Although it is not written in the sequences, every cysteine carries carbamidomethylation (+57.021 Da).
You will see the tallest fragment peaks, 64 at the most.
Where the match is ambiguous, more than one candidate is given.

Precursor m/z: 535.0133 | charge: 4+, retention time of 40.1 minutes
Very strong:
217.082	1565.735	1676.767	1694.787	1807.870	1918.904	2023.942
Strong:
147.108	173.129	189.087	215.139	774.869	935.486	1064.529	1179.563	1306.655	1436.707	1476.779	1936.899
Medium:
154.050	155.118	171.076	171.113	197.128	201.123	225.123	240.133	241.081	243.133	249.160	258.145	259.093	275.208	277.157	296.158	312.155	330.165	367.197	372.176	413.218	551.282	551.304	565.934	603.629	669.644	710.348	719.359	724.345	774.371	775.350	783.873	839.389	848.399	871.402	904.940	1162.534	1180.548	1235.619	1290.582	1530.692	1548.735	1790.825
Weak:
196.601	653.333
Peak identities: 551.282 y4, 935.486 y7 +LRD, 1064.529 y8 +E, 1179.563 y9 +D, 1436.707 y11 +EK, 1565.735 y12 +E, 1694.787 y13 +E, 1807.870 y14 +L, 1936.899 y15 +E, 2023.942 y16 +S, 201.123 b2 +LS, 330.165 b3 +E, 258.145 y2-H2O, 1162.534 y9-NH3, 710.348 y11-NH3++, 1548.735 y12-NH3, 774.371 y12-H2O++, 774.869 y12-NH3++, 1676.767 y13-H2O, 839.389 y13-NH3++, 1790.825 y14-NH3, 1918.904 y15-H2O, 312.155 b3-H2O, 173.129 a2, 189.087 internal-SE-CO, 215.139 internal-EL-CO, 217.082 internal-SE, 225.123 internal-EL-H2O, 241.081 internal-EE-H2O, 243.133 internal-EL, 259.093 internal-EE, 372.176 internal-ELE
Candidates, best first:
- LSELEEEKDELRDFQEK | 99%
Mods: none
Formula: C91H145N23O36
Theoretical neutral mass: 2136.0223 Da
Source protein: Structural maintenance of chromosomes protein (SMACR_01999, A0A8S8ZS30)
Location: 200-216
Taxon: Sordaria macrospora
Measured neutral mass: 2136.024 Da
Residues whose order the peaks leave open: E7-K8, L11-D13, F14-K17

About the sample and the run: Species of origin: Sordaria macrospora. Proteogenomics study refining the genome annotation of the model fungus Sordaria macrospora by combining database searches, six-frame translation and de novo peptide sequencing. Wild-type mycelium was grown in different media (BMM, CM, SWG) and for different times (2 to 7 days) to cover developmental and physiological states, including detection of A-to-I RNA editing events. Sample details: strain: R19027 (wild type); genotype: wild type; genome: PRJNA391581; material: mycelium; time: 7 days; medium: BMM liquid medium; method: trypsin digestion, pH 8. The proteins underwent trypsin digestion.